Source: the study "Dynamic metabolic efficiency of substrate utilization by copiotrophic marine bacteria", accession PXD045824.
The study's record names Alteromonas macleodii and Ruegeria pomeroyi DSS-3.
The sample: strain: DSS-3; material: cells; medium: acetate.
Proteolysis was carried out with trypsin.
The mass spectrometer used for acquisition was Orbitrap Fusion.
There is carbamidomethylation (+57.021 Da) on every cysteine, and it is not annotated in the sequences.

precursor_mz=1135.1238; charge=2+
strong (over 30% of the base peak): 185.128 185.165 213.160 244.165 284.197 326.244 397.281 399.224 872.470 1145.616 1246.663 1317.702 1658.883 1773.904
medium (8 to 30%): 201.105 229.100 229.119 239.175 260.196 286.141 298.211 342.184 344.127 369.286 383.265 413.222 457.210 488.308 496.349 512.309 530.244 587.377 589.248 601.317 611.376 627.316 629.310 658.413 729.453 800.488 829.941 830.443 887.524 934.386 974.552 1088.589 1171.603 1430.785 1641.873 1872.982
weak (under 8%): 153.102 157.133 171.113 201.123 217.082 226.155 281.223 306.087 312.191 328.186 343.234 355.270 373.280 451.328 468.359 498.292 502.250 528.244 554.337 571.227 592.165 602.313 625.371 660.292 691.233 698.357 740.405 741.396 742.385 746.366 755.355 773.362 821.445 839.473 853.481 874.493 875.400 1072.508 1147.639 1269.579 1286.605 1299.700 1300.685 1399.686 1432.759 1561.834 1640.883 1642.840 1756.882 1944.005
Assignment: LVIAVDPMLATGNSSAAAVDLLK, very strong
Modifications: none
Precursor error: -3.0 ppm
Cleavages seen: 20 of 22
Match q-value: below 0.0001
Organism: Ruegeria pomeroyi
Order not shown by the fragments: L1-V2, L22-K23
Ions assigned: internal IA-CO = 157.13 | internal AV = 171.11 | internal IA = 185.13 | a2 = 185.17 | internal PM-CO = 201.11 | internal DL-CO = 201.12 | b2 = 213.16 | internal PM = 229.10 | internal DL = 229.12 | y2 = 260.20 | internal VIA = 284.20 | internal AVD = 286.14 | b3 = 326.24 | internal VDL = 328.19 | internal PML = 342.18 | internal DPM = 344.13 | y3-H2O = 355.27 | a4 = 369.29 | y3 = 373.28 | internal VIAV = 383.27 | b4 = 397.28 | internal IAVD = 399.22 | internal PMLA = 413.22 | internal DPML = 457.21 | y4 = 488.31 | b5 = 496.35 | y5 = 587.38 | b6 = 611.38 | y6 = 658.41 | y7 = 729.45 | y8 = 800.49 | y17²⁺ = 829.94 | y17²⁺ M+1 = 830.44 | b8 = 839.47 | y9 = 887.52 | y10 = 974.55 | y11 = 1088.59 | y12 = 1145.62 | y13 = 1246.66 | y14-H2O = 1299.70 | y14-NH3 = 1300.69 | y14 = 1317.70 | y15 = 1430.79 | y16 = 1561.83 | y17 = 1658.88 | y18-NH3 = 1756.88 | y18 = 1773.90 | y19 = 1872.98 | y20 = 1944.01